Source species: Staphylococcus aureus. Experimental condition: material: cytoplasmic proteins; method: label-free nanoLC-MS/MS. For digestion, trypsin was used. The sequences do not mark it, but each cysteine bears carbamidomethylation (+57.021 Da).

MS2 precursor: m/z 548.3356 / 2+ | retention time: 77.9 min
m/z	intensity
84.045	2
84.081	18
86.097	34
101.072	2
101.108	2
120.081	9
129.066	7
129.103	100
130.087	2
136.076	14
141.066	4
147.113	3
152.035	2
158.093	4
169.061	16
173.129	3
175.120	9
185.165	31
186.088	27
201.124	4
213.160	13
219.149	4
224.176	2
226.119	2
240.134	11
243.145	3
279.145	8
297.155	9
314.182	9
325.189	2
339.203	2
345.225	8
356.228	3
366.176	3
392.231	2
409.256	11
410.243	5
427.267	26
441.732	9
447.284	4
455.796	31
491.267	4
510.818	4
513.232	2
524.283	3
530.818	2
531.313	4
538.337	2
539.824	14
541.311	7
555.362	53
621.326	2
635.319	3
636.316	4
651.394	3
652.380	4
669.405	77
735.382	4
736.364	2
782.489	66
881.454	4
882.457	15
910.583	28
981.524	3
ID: GQKINPIGLR
Estimated probability: 99%
Modifications: none; Elemental formula: C48H86N16O13; Monoisotopic mass: 1094.6560 Da; Intensity explained: 62%; Backbone bonds with an ion: 6 of 9; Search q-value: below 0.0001; Protein match: Small ribosomal subunit protein uS3 (rpsC, P66552); Species: Staphylococcus aureus; Residues whose order the peaks leave open: G1-Q2, P6-I7, G8-L9
Annotation:
84.045	2	imm(Q-NH3)
84.081	18	imm(K-NH3)
86.097	34	imm(L/I)
101.072	2	imm(Q)
101.108	2	imm(K)
120.081	9	none
129.066	7	none
129.103	100	none
130.087	2	none
136.076	14	none
141.066	4	none
147.113	3	none
152.035	2	none
158.093	4	a2
169.061	16	b2-NH3
173.129	3	none
175.120	9	y1
185.165	31	none
186.088	27	b2
201.124	4	none
213.160	13	none
219.149	4	none
224.176	2	none
226.119	2	none
240.134	11	none
243.145	3	none
279.145	8	none
297.155	9	b3-NH3
314.182	9	b3
325.189	2	internal INP
339.203	2	none
345.225	8	y3
356.228	3	internal KIN
366.176	3	none
392.231	2	none
409.256	11	b4-H2O
410.243	5	b4-NH3
427.267	26	b4
441.732	9	none
447.284	4	y8-NH3^2+
455.796	31	y8^2+
491.267	4	none
510.818	4	none
513.232	2	none
524.283	3	b5-NH3
530.818	2	none
531.313	4	none
538.337	2	y5-NH3
539.824	14	precursor-NH3^2+
541.311	7	b5
555.362	53	y5
621.326	2	none
635.319	3	none
636.316	4	none
651.394	3	none
652.380	4	y6-NH3
669.405	77	y6
735.382	4	none
736.364	2	none
782.489	66	y7
881.454	4	none
882.457	15	none
910.583	28	y8
981.524	3	none